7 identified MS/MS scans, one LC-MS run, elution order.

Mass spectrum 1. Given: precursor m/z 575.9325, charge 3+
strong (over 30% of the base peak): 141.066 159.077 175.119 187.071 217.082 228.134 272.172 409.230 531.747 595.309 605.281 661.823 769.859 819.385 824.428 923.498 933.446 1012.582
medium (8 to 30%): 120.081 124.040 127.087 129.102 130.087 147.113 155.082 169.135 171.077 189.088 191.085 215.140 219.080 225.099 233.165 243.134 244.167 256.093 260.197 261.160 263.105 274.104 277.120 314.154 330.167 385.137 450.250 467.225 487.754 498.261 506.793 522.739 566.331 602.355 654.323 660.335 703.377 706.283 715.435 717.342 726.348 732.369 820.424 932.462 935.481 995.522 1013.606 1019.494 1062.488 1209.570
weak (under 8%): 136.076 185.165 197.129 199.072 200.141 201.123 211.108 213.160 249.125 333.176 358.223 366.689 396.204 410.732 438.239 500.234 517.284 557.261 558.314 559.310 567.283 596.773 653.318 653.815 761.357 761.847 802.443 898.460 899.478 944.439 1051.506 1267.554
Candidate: GESELFENSHWHPR with an M+1 precursor (confident)
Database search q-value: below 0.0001
Fragment annotation:
- 120.081: imm F
- 159.077: a2
- 175.119: y1
- 187.071: b2
- 189.088: ES-CO internal
- 199.072: ES-H2O internal
- 215.140: EL-CO internal
- 217.082: ES internal
- 225.099: SH internal
- 233.165: LF-CO internal
- 243.134: EL internal
- 249.125: FE-CO internal
- 256.093: b3-H2O
- 261.160: LF internal
- 272.172: y2
- 274.104: b3
- 277.120: FE internal
- 330.167: SEL internal
- 366.689: y5²⁺
- 385.137: b4-H2O
- 409.230: y3
- 467.225: y7²⁺
- 522.739: y8-H2O²⁺
- 531.747: y8²⁺
- 595.309: y4
- 596.773: y9-NH3²⁺
- 605.281: y9²⁺
- 661.823: y10²⁺
- 717.342: y11-H2O²⁺
- 726.348: y11²⁺
- 732.369: y5
- 769.859: y12²⁺
- 933.446: y7
- 1062.488: y8

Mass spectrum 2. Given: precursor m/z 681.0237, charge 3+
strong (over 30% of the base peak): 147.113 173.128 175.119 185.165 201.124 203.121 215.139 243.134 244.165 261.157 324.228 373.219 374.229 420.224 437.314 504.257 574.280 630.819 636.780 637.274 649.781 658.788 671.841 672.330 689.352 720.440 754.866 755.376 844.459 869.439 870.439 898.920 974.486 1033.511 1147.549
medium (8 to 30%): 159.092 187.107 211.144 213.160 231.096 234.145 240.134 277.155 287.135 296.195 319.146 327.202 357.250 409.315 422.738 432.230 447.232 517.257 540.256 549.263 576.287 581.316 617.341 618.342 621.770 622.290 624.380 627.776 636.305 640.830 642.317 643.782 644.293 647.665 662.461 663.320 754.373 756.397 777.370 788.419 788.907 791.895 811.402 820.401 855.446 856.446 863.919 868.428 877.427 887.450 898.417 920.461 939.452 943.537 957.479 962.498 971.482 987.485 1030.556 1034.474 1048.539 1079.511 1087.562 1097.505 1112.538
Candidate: VTLSGHESGAASVGYHILNK with an M+1 precursor (confident)
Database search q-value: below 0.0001
Fragment annotation:
- 147.113: y1
- 173.128: a2
- 201.124: b2
- 244.165: y4²⁺
- 261.157: y2
- 296.195: b3-H2O
- 422.738: y7²⁺
- 540.256: b12-H2O²⁺
- 549.263: b12²⁺
- 576.287: y17³⁺
- 624.380: y5
- 647.665: y19³⁺
- 777.370: b16²⁺
- 791.895: y15²⁺
- 811.402: b8
- 820.401: y16²⁺
- 844.459: y7
- 863.919: y17²⁺
- 868.428: b9
- 869.439: b9 iso1
- 870.439: b9 iso2
- 920.461: y18²⁺
- 939.452: b10
- 943.537: y8
- 962.498: y19-NH3²⁺
- 1030.556: y9
- 1079.511: b12-H2O
- 1097.505: b12

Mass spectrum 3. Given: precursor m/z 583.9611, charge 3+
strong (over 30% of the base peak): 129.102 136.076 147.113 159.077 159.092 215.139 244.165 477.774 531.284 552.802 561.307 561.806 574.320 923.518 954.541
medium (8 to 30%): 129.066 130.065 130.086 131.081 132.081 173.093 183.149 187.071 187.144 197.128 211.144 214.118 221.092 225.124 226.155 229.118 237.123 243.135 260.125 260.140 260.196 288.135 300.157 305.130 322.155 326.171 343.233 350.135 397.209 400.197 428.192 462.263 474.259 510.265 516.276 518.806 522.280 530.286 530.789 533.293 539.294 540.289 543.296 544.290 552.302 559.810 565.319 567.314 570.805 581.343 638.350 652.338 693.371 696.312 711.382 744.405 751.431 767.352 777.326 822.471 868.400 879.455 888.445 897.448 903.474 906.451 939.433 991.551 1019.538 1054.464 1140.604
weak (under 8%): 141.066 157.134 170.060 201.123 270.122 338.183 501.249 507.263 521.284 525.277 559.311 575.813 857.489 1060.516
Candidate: TGTWYGEPIYHTVPK with an M+1 precursor (confident)
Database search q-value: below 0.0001
Fragment annotation:
- 129.102: y1-H2O
- 130.086: y1-NH3
- 131.081: a2
- 136.076: imm Y
- 141.066: b2-H2O
- 147.113: y1
- 159.077: b2
- 159.092: imm W
- 226.155: y2-H2O
- 244.165: y2
- 260.125: b3
- 338.183: HTV internal
- 343.233: y3
- 350.135: YGE internal
- 397.209: GEPI internal
- 428.192: b4-H2O
- 477.774: y8²⁺
- 501.249: YHTV internal
- 533.293: y9-H2O²⁺
- 561.806: y10-H2O²⁺
- 570.805: y10²⁺
- 581.343: y5
- 652.338: y11²⁺
- 711.382: PIYHTV internal
- 744.405: y6
- 777.326: b7-H2O
- 857.489: y7
- 954.541: y8
- 1140.604: y10

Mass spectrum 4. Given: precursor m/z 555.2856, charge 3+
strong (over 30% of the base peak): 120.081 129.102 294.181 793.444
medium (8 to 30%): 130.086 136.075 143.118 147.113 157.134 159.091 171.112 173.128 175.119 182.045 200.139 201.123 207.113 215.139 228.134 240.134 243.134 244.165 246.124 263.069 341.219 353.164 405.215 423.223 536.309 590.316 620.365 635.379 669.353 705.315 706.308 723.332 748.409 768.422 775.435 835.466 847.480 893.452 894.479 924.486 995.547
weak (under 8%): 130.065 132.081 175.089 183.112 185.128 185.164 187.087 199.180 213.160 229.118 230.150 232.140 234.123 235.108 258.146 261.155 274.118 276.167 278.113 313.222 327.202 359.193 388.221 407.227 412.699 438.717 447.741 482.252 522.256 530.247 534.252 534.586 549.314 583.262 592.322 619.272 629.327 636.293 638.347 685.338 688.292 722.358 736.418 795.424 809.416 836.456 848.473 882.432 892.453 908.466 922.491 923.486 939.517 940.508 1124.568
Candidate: KTEYNSFGTVLEFK with an M+1 precursor (confident)
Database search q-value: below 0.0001
Fragment annotation:
- 120.081: imm F
- 129.102: y1-H2O
- 130.086: y1-NH3
- 136.075: imm Y
- 147.113: y1
- 173.128: TV-CO internal
- 183.112: TV-H2O internal
- 185.164: VL-CO internal
- 201.123: TV internal
- 207.113: SF-CO internal
- 213.160: VL internal
- 215.139: LE-CO internal
- 230.150: b2
- 235.108: SF internal
- 240.134: GTV-H2O internal
- 243.134: LE internal
- 258.146: GTV internal
- 278.113: YN internal
- 294.181: y2
- 353.164: b6-H2O²⁺
- 359.193: b3
- 388.221: y7-H2O²⁺
- 405.215: y3-H2O
- 423.223: y3
- 522.256: b4
- 536.309: y4
- 619.272: b5-NH3
- 635.379: y5
- 636.293: b5
- 685.338: b12²⁺
- 705.315: b6-H2O
- 706.308: b6-NH3
- 723.332: b6
- 736.418: y6
- 775.435: y7-H2O
- 793.444: y7
- 922.491: y8-H2O
- 923.486: y8-NH3
- 924.486: y8-NH3 iso1
- 940.508: y8
- 1124.568: y10-NH3

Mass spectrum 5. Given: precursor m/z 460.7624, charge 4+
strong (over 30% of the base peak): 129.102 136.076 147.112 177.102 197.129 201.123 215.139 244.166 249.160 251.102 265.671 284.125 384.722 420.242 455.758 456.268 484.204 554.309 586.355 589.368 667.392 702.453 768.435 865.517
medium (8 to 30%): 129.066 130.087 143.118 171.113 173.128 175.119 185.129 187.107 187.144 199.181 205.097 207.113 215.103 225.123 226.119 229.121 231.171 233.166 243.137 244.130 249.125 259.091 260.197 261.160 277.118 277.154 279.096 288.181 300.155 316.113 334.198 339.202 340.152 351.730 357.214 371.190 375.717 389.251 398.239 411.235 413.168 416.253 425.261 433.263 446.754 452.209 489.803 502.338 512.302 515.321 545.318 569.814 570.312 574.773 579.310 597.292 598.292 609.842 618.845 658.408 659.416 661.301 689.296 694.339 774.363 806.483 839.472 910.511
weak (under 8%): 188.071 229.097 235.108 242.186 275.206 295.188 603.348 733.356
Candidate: LKDVFEELYISLNKK with an M+1 precursor (confident)
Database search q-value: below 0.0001
Fragment annotation:
- 129.102: y1-H2O
- 130.087: y1-NH3
- 136.076: imm Y
- 147.112: y1
- 197.129: y5³⁺
- 242.186: b2
- 275.206: y2
- 295.188: y5²⁺
- 339.202: b3-H2O
- 351.730: y6²⁺
- 357.214: b3
- 389.251: y3
- 433.263: y7²⁺
- 489.803: y8²⁺
- 502.338: y4
- 545.318: y9-H2O²⁺
- 589.368: y5
- 603.348: b5
- 609.842: y10-H2O²⁺
- 618.845: y10²⁺
- 702.453: y6
- 865.517: y7

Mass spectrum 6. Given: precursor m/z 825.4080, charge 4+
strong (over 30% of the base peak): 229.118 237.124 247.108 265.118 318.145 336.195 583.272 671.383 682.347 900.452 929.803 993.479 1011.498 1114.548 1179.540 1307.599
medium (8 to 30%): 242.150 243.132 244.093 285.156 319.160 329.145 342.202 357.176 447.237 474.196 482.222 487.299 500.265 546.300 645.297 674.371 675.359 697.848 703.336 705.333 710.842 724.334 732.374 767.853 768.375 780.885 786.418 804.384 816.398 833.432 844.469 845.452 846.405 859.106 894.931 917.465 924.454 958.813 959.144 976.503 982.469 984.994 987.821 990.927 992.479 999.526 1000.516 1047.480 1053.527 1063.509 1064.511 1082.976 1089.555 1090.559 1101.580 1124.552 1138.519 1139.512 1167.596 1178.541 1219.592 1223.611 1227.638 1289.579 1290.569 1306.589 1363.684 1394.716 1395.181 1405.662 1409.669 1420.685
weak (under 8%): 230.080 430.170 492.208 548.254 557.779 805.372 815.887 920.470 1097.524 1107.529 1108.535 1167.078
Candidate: YTASSPDELNLHEGDVVELLDVNDPSPSKR with an M+2 precursor (probable)
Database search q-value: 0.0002
Fragment annotation:
- 237.124: a2
- 247.108: b2-H2O
- 265.118: b2
- 318.145: b3-H2O
- 329.145: DVN internal
- 336.195: y6²⁺
- 342.202: VEL internal
- 357.176: ELN internal
- 487.299: y4
- 492.208: b5-H2O
- 500.265: y9²⁺
- 557.779: y10²⁺
- 671.383: y6
- 786.418: y7
- 859.106: y23³⁺
- 900.452: y8
- 920.470: y17²⁺
- 929.803: y25³⁺
- 958.813: y26³⁺
- 959.144: y26³⁺ iso1
- 984.994: y18²⁺
- 987.821: y27³⁺
- 999.526: y9
- 1011.498: y28³⁺
- 1053.527: y19²⁺
- 1097.524: y10-NH3
- 1114.548: y10
- 1167.078: y21²⁺
- 1227.638: y11
- 1405.662: b26²⁺

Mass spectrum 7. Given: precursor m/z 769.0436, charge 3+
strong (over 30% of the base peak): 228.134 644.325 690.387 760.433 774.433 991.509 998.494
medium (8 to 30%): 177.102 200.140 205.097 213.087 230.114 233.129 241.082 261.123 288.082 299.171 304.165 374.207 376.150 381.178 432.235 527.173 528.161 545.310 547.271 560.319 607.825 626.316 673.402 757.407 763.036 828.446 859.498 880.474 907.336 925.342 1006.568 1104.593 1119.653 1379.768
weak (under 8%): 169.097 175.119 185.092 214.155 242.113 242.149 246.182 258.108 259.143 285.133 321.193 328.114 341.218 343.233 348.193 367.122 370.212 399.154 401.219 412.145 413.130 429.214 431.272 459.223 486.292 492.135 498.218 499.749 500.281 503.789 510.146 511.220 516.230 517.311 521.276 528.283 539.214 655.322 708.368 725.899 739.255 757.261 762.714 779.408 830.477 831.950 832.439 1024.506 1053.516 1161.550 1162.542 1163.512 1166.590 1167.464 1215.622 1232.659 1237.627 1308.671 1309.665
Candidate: QEGDDPDPAPYLFVSLEQKR with an M+1 precursor (confident)
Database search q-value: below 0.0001
Fragment annotation:
- 175.119: y1
- 230.114: a2
- 241.082: b2-NH3
- 258.108: b2
- 288.082: GDD internal
- 328.114: DDP internal
- 374.207: PYL internal
- 381.178: PDPA internal
- 412.145: b4-H2O
- 413.130: b4-NH3
- 429.214: PAPY internal
- 431.272: y3
- 503.789: y8²⁺
- 521.276: PYLF internal
- 527.173: b5-H2O
- 528.161: b5-NH3
- 560.319: y4
- 673.402: y5
- 690.387: y11²⁺
- 725.899: y12²⁺
- 739.255: b7-H2O
- 757.261: b7
- 760.433: y6
- 762.714: precursor-H2O³⁺
- 763.036: precursor-NH3³⁺
- 774.433: y13²⁺
- 831.950: y14²⁺
- 859.498: y7
- 880.474: y15²⁺
- 907.336: b9-H2O
- 1006.568: y8
- 1119.653: y9
- 1167.464: b11-H2O
- 1379.768: y11

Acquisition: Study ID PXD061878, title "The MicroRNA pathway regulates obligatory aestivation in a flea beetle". This one is from Psylliodes chrysocephalus. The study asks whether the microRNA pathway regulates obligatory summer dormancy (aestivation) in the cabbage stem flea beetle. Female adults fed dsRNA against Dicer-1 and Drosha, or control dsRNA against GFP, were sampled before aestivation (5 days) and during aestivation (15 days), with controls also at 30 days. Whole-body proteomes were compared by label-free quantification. Whole bodies of four females pooled, urea/thiourea extraction, chloroform/methanol precipitation, trypsin digestion in RapiGest, C18 StageTip cleanup; nano-LC reversed phase on Q Exactive HF, data-dependent top-10 HCD, label-free quantification in MaxQuant. Recorded for this sample: material: whole body, adult females (pool of 4). Proteolysis: trypsin. Dissociation method: HCD.